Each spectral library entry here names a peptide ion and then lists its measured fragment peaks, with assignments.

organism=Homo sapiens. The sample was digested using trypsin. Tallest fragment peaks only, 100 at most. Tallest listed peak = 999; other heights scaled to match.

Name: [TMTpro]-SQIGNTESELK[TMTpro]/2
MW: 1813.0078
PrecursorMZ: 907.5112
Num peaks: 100
101.071 17 imm Q
110.072 55
171.121 44
172.078 16
173.149 90
175.119 67
176.160 49
178.166 50
198.088 32 NT-H2O internal
207.124 28
213.089 17
214.155 30
216.098 54 NT internal
230.170 564
232.177 123
235.118 40
248.194 63
303.176 38
305.214 444 cleaved tag
335.240 30
362.234 28
364.251 135 a1
374.236 80
384.151 32
388.288 128
392.246 596 b1
409.271 70
420.240 36
450.316 18
451.320 854 y1
453.253 18
474.298 33
492.310 185 a2
497.233 31
502.294 202 b2-H2O
519.301 16
520.305 999 b2
527.220 30
564.404 462 y2
591.300 31
605.394 328 a3
633.389 410 b3
675.437 56 y3-H2O
690.411 204 b4
693.447 115 y3
695.294 16
707.432 32
713.310 20
714.289 16
762.466 16 y4-H2O
776.463 59 a5
780.478 319 y4
804.453 295 b5
861.495 18
872.503 51
877.417 31
877.499 40
887.488 29 b6-H2O
891.507 17 y5-H2O
905.500 112 b6
909.520 97 y5
952.466 28
990.502 34
992.545 29
1006.534 41
1010.569 150 y6
1016.520 44
1021.489 17
1026.499 32
1034.542 232 b7
1103.561 15 b8-H2O
1121.578 94 b8
1124.612 66 y7
1163.608 33
1181.633 222 y8
1200.616 81
1222.605 50
1232.610 76 b9-H2O
1233.580 44
1250.619 230 b9
1294.718 72 y9
1335.694 25
1346.651 30
1363.701 123 b10
1381.697 27
1509.781 50
1561.750 21
1574.725 40
1578.782 93
1584.815 38
1623.850 18
1635.831 43
1640.861 26
1641.841 64
1652.838 43
1653.876 179
1658.897 241
1660.870 36
1749.885 32
1796.004 66
P(correct): 0.99

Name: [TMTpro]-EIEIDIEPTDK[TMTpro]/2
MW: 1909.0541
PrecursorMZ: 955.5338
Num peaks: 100
101.071 17
102.055 17 imm E
110.071 23
112.167 12
114.499 11
115.172 13
119.238 12
119.947 11
120.081 125
122.138 13
136.076 97
149.930 13
149.959 12
162.602 13
173.150 60
175.111 45
176.151 14
178.158 43
196.630 11
198.129 11
199.064 13
200.095 12
212.096 13
215.131 26
222.150 13
222.442 12
228.343 35
228.353 14
229.112 12
230.170 389
232.134 21
232.177 97
240.092 13
243.128 48
244.088 21
248.188 22
252.127 14
254.119 18
271.148 17
296.199 12
305.214 279 cleaved tag
314.134 27 PTD internal
319.379 13
340.150 14 EID-H2O internal
358.160 23 EID internal
366.865 13
376.241 13
388.288 109
406.262 162 a1
433.252 13
434.257 900 b1
451.320 765 y1
460.240 19
471.244 48 IEID internal
519.346 97 a2
535.284 22
538.351 77
547.341 381 b2
562.353 14
566.346 155 y2
589.295 15
600.289 23
604.307 25
607.320 28
609.328 56 y8-NH3++
618.317 16
646.318 16
648.390 102 a3
651.436 55
667.394 61 y3
670.378 13
675.380 23
676.384 677 b3
746.436 55 y4-H2O
749.380 17
761.472 50 a4
764.447 999 y4
764.508 16
789.466 206 b4
806.490 14
843.932 22
875.483 108 y5-H2O
893.490 126 y5
903.487 15
904.494 908 b5
967.481 20
989.588 25 a6
1006.576 122 y6
1017.576 221 b6
1022.517 24
1118.624 25 a7
1121.606 90 y7
1134.543 16
1146.622 361 b7
1234.695 43 y8
1345.725 20 y9-H2O
1459.745 48 b10
1581.267 15
1754.938 74
1801.895 80
P(correct): 0.99

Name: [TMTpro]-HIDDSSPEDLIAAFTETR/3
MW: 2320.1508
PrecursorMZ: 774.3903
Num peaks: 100
102.055 26 imm E
110.071 90 imm H
112.087 34 imm R-NH3
115.087 29
116.071 32
120.081 122 imm F
145.121 17
157.061 24
157.098 32
157.134 24
158.096 76
175.119 245 y1
185.085 38
185.134 42
199.108 126 PE-CO internal
199.175 24
201.117 34
203.061 30
207.645 59
213.082 24
219.108 25
223.152 21
226.721 14
227.103 224 PE internal
230.171 50
231.058 32
231.094 32
231.110 33
245.075 25 ED internal
248.192 13
249.122 38 FT internal
254.112 22
259.141 108 y2-NH3
270.145 54
276.167 336 y2
288.181 13
290.150 27 AAF internal
296.116 14
305.214 65 cleaved tag
314.134 35 SPE internal
317.179 77
319.193 78
324.112 37
342.130 999 PED internal
342.187 14
370.173 31
373.189 16
383.189 36
391.182 25
404.283 11
405.210 14 y3
414.278 136 a1
422.728 50
427.219 98
429.161 82 SPED internal
441.283 14
442.274 750 b1
451.320 83
453.728 13
455.214 159 PEDL internal
465.298 13
480.172 22
489.229 43 y4-NH3
506.257 106 y4
510.757 14
527.363 37 a2
528.769 12 b7++
540.305 13
555.358 199 b2
568.298 14 PEDLI internal
572.387 21
636.298 29 y5-NH3
653.326 167 y5
670.385 411 b3
724.363 315 y6
751.377 21
778.377 14 y7-NH3
785.411 577 b4
795.400 724 y7
836.426 13
844.447 25 a5
854.433 300 b5-H2O
872.444 118 b5
908.484 343 y8
923.455 267
931.479 123 a6
941.465 384 b6-H2O
959.475 338 b6
1021.568 104 y9
1038.516 28 b7-H2O
1136.595 116 y10
1185.570 63 b8
1264.576 64
1265.639 12 y11
1266.644 43
1282.587 72 b9-H2O
1300.598 413 b9
1362.691 73 y12
1413.675 50 b10
1743.879 168
P(correct): 0.99

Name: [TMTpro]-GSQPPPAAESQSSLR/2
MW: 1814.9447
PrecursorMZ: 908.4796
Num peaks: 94
112.087 19 imm R-NH3
158.092 25 y1-NH3
167.118 19 PP-CO internal
169.097 21 PA internal
173.129 16
173.142 10
175.119 164 y1
195.113 38 PP internal
216.098 35 SQ internal
230.170 182
232.177 47
266.150 29 PPA internal
271.176 29 y2-NH3
288.203 30 y2
305.214 77 cleaved tag
334.241 28 a1
335.208 16
358.208 21 y3-NH3
362.236 198 b1
363.202 63 PPPA internal
369.176 20 PAAE internal
375.235 49 y3
406.245 20
421.273 117 a2
431.258 57 b2-H2O
445.241 22 y4-NH3
448.286 10
449.268 363 b2
451.320 16
462.266 44 y4
466.231 54 y9-NH3++
466.294 162
470.263 10
474.235 17
523.267 46 y10++
531.321 47
549.332 372 a3
559.316 155 b3-H2O
563.282 87 y11-NH3++
576.323 39
577.326 918 b3
590.324 36 y5
620.320 88 y12++
646.386 14 a4
659.346 16 y6-H2O
673.367 38
674.380 76 b4
677.358 267 y6
768.353 17
778.374 23
806.399 50 y7
837.371 15
844.452 57
865.406 25
867.472 67
877.439 70 y8
934.428 16
939.525 25 b7
948.475 54 y9
985.490 22
1028.502 18 y10-NH3
1037.522 17
1045.527 216 y10
1065.524 30
1082.548 40
1124.565 21 y11-H2O
1125.555 58 y11-NH3
1139.600 22 b9
1142.580 550 y11
1179.597 50
1197.604 21
1204.599 19
1209.622 22
1221.619 66 y12-H2O
1222.606 138 y12-NH3
1239.632 999 y12
1349.685 16 y13-H2O
1350.663 55 y13-NH3
1367.691 55 y13
1454.727 71 y14
1511.745 58
1568.766 19
1584.785 20
1586.789 95
1625.802 17
1630.827 22
1638.799 30
1640.802 47
1642.823 44
1643.813 109
1655.821 127
1660.836 388
1689.832 15
1797.942 43
P(correct): 0.99

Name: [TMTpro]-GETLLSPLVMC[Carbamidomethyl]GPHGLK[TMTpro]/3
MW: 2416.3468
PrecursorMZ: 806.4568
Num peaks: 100
104.053 57 imm M
110.072 226 imm H
120.081 106
136.076 60
166.061 60
183.113 62 LS-H2O internal
183.149 231 PL-CO internal
185.092 59 SP internal
195.088 50 HG internal
201.124 43 LS internal
207.124 182 PH-CO internal
211.144 329 PL internal
215.139 32 TL internal
230.170 258
232.177 62
235.119 163 PH internal
264.146 33
274.130 97
280.165 45 LSP-H2O internal
282.218 45
292.140 100 GPH internal
298.176 130 LSP internal
305.215 130 cleaved tag
310.213 180 PLV internal
344.204 72
349.163 44 GPHG internal
362.236 101 b1
388.289 64
397.244 68 SPLV internal
405.225 38 PHGL internal
409.751 106
419.267 37
424.177 68
439.266 52
451.320 592 y1
452.171 54 C[Carbamidomethyl]GPH internal
462.246 52
463.280 54 a2
466.308 31
491.278 235 b2
509.193 46
548.302 36
555.217 61
558.336 59
564.335 65 a3
564.404 258 y2
574.316 88 b3-H2O
583.212 49
592.327 564 b3
597.336 34
620.423 59
621.426 866 y3
622.277 67
640.234 51
661.385 55
677.415 153 a4
687.399 100 b4-H2O
694.390 107
704.408 53
705.410 999 b4
725.325 40
753.317 62
758.485 507 y4
768.469 254
790.499 70 a5
818.495 654 b5
852.388 33
855.537 270 y5
864.425 56
877.532 80 a6
886.513 33
887.516 789 b6-H2O
892.417 48
905.526 971 b6
912.559 363 y6
949.438 66
984.568 130 b7-H2O
1002.579 97 b7
1048.514 35
1054.577 42
1055.562 41 y7-NH3
1062.522 63
1072.589 313 y7
1087.670 30 a8
1115.664 213 b8
1129.106 39
1149.556 34
1203.630 353 y8
1214.732 104 b9
1302.699 131 y9
1345.773 34 b10
1355.708 34
1357.719 53
1512.836 285 y11
1599.869 115 y12
1712.964 37 y13
1768.944 70 a14
1796.940 50 b14
1853.956 74 b15
1939.051 31
P(correct): 0.99